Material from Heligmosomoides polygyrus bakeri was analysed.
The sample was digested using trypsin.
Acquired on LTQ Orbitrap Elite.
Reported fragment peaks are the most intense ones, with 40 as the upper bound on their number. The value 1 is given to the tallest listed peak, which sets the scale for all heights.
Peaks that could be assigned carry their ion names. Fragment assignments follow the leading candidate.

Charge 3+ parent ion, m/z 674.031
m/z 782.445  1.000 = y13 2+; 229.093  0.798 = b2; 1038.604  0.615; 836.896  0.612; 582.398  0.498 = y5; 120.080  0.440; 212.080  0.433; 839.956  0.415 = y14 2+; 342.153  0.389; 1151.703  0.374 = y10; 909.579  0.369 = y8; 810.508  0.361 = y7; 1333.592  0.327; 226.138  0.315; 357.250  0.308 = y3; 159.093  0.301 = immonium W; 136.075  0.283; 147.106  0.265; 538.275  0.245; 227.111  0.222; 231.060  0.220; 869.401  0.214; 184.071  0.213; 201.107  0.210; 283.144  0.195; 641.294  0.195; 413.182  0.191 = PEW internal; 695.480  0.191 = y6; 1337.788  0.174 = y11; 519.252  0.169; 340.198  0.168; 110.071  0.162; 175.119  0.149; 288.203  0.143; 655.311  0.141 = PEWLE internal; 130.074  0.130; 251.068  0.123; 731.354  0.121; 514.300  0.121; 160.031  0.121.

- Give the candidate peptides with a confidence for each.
  NNIDPEWLEVDIPKPIK
Match confidence: near certain